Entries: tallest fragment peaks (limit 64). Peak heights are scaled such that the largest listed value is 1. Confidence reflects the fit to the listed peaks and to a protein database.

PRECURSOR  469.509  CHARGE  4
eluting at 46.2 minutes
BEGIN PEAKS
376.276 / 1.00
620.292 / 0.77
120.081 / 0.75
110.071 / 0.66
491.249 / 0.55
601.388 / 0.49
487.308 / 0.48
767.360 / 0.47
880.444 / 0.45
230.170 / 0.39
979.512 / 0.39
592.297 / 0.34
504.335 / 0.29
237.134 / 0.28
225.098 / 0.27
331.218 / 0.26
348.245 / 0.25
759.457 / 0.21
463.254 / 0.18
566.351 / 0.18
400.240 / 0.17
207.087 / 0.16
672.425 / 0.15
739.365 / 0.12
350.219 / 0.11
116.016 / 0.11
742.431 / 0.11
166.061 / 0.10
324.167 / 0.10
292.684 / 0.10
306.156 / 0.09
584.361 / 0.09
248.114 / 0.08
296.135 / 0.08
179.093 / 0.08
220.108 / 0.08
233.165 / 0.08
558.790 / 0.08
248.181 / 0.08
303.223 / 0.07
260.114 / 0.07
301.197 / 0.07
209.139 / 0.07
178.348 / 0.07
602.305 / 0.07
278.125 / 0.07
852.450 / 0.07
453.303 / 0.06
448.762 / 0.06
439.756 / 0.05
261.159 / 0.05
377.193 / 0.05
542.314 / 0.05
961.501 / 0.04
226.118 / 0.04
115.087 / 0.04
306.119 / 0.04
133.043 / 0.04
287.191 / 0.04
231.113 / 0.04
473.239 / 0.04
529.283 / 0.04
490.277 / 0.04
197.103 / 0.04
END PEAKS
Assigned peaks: 376.276 = y1 +K(+229.16), 504.335 = y2 +Q, 601.388 = y3 +P, 301.197 = y3^2, 672.425 = y4 +A, 759.457 = y5 +S, 448.762 = y6^2 +H, 331.218 = b1 +(+229.16)-T, 491.249 = b2 +C(+57.02), 620.292 = b3 +E, 767.360 = b4 +F, 880.444 = b5 +I, 979.512 = b6 +V, 558.790 = b7^2 +H, 602.305 = b8^2 +S, 487.308 = y2-NH3, 584.361 = y3-NH3, 292.684 = y3-NH3^2, 742.431 = y5-NH3, 439.756 = y6-H2O^2, 473.239 = b2-H2O, 961.501 = b6-H2O, 303.223 = a1, 463.254 = a2, 592.297 = a3, 739.365 = a4, 852.450 = a5, 197.103 = int. HS-CO, 207.087 = int. HS-H2O, 209.139 = int. VH-CO, 225.098 = int. HS, 226.118 = int. PQ, 233.165 = int. FI-CO, 237.134 = int. VH, 261.159 = int. FI, 278.125 = int. HSA-H2O, 296.135 = int. HSA, 306.156 = int. VHS-H2O, 324.167 = int. VHS, 350.219 = int. IVH, 110.071 = Imm-H, 120.081 = Imm-F, 133.043 = Imm-C(cam), 230.170 = intact tag
ID: (+229.16)-TC(+57.02)EFIVHSAPQK(+229.16), 99%
Chemical formula: C78[13C]8H137N19[15N]2O23S
Theoretical neutral mass: 1874.0126 Da
Matched intensity: 86%

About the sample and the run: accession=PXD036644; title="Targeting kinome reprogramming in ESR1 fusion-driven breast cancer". Species listed for the study: Homo sapiens and Mus musculus. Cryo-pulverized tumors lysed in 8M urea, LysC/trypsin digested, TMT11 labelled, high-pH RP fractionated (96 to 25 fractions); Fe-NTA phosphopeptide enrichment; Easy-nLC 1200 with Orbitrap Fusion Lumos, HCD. Digestion: trypsin. Method used for fragmentation: HCD.